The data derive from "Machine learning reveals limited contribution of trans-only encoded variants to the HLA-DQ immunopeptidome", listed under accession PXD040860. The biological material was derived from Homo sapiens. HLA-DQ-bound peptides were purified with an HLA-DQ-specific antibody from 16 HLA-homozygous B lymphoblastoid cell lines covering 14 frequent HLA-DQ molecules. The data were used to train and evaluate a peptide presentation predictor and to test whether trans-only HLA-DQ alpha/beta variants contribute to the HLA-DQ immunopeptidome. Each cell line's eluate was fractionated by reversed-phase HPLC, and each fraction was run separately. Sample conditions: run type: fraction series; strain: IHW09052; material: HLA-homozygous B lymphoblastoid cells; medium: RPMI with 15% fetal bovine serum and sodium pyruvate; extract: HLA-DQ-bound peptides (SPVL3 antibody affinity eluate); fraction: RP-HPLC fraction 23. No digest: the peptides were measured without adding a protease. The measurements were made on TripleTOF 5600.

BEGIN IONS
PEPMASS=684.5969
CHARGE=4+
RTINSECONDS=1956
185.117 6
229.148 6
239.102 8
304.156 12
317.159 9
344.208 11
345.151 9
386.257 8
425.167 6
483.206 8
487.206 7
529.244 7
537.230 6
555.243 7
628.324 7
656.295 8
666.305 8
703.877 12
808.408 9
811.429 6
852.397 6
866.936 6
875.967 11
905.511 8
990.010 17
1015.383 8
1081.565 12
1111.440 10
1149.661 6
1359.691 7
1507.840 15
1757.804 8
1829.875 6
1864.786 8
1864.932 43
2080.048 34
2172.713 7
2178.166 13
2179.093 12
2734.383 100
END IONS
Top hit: DPTGWVTIDENTGSIKVFRSLDRE
Estimated probability: 90%
Mass error: +0.8 ppm
Matched intensity: 31%
Cleavages seen: 8 of 23
Measured neutral mass: 2734.358 Da
Order taken from the database: D1-W5, I8-D9, G13-D22, R23-E24
Interpreted peaks: y2+ 304.16, TGW internal 345.15, b6+ 656.30, y12++ 703.88, y14++ 811.43, y15-H2O++ 866.94, y15++ 875.97, y17++ 990.01, y19-NH3++ 1081.57, y13+ 1507.84, y18+ 2080.05, y19+ 2179.09